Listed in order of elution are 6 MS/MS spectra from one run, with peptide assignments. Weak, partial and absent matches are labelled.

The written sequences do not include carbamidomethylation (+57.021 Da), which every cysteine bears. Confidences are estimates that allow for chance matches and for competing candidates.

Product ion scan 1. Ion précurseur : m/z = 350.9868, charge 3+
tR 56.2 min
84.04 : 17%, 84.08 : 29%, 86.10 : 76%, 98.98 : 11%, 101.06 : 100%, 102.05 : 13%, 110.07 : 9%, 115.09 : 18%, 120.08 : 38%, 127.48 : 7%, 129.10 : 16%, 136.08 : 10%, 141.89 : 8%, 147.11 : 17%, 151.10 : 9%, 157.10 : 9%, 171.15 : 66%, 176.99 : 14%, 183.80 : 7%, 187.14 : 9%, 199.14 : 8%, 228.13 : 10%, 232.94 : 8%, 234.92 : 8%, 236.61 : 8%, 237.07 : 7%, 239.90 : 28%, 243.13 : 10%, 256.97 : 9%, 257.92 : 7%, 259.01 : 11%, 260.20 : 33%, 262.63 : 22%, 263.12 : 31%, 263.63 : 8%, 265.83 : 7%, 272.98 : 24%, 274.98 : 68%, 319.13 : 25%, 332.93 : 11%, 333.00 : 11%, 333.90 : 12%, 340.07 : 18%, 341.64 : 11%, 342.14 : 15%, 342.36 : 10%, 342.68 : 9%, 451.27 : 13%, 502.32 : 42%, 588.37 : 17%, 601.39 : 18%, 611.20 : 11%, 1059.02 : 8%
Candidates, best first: no peptide assigned

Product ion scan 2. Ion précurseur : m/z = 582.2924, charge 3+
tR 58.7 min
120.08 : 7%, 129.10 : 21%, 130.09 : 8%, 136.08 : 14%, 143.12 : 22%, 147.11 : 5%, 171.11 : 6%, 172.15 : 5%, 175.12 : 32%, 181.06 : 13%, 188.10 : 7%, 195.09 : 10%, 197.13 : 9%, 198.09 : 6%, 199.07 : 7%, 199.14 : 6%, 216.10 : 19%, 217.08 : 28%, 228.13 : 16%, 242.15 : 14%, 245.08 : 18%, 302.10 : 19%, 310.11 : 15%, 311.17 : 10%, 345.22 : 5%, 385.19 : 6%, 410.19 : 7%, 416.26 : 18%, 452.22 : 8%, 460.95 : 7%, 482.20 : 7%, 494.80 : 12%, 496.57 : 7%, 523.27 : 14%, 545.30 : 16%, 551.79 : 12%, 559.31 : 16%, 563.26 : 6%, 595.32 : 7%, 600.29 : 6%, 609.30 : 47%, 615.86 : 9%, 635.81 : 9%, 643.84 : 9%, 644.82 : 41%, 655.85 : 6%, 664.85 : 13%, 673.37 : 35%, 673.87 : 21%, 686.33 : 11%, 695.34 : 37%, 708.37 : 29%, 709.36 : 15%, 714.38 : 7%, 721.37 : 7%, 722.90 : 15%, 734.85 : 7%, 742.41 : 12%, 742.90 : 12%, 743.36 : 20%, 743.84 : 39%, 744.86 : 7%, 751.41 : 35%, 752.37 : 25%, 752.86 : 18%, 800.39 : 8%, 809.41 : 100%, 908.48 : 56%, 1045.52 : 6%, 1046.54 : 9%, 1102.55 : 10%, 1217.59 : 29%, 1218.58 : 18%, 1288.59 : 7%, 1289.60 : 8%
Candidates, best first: unidentified

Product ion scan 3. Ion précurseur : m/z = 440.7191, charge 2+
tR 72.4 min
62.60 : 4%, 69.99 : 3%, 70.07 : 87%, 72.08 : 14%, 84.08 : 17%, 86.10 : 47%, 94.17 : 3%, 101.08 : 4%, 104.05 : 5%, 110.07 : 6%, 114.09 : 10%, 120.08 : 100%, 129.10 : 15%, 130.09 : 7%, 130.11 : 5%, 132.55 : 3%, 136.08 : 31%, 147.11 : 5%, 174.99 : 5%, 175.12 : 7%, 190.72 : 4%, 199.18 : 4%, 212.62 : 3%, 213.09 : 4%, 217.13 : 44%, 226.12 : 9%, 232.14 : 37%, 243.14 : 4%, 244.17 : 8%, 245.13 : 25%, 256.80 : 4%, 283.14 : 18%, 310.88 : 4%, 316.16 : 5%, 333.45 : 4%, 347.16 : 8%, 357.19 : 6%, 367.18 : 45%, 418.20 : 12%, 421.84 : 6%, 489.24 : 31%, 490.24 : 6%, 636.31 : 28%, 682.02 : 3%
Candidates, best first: unidentified

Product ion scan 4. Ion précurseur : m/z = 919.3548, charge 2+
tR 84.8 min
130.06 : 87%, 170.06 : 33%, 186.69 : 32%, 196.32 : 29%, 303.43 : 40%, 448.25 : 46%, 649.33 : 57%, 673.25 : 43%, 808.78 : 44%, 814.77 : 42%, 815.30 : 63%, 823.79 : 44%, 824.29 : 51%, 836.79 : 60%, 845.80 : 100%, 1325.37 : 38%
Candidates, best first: unidentified

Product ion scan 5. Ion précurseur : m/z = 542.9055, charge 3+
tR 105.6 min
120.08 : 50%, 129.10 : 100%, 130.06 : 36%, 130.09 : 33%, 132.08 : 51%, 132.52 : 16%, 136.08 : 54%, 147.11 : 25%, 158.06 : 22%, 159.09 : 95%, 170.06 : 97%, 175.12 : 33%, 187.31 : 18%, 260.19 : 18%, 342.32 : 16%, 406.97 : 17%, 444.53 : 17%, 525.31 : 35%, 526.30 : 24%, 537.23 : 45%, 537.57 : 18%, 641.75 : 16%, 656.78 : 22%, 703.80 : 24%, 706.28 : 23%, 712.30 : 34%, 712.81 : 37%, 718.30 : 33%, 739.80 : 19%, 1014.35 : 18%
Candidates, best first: unassigned

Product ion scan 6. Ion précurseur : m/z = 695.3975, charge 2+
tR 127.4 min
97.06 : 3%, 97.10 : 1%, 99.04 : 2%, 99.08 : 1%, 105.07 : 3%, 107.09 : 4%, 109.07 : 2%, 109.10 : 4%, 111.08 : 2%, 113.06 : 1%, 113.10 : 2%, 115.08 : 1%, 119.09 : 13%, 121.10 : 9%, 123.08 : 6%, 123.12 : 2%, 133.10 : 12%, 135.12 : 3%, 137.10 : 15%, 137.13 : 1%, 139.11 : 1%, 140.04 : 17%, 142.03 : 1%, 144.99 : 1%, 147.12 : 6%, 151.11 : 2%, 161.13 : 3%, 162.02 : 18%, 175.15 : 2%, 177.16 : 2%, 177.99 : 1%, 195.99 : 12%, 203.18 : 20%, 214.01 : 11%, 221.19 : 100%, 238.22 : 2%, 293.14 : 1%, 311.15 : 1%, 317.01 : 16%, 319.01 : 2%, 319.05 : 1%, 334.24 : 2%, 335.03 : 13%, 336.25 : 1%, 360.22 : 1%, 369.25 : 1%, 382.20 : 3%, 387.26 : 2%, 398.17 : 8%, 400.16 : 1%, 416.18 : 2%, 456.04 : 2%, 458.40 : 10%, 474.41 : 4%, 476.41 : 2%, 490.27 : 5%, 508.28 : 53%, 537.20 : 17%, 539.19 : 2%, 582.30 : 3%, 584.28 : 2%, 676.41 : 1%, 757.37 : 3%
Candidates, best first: {"VVVAKGPGSYTGVR": "uncertain"}
Peak assignments: b4 369.25

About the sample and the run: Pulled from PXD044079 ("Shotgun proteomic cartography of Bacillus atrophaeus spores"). The sample was sourced from Bacillus atrophaeus ATCC 9372. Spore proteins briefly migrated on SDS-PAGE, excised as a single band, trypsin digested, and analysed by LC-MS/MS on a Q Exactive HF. Conditions of this sample: strain: ATCC 9372; material: spores; extract: SDS-PAGE single band, trypsin digest. Proteins were subjected to digestion with trypsin. Note that the instrument was Q Exactive HF.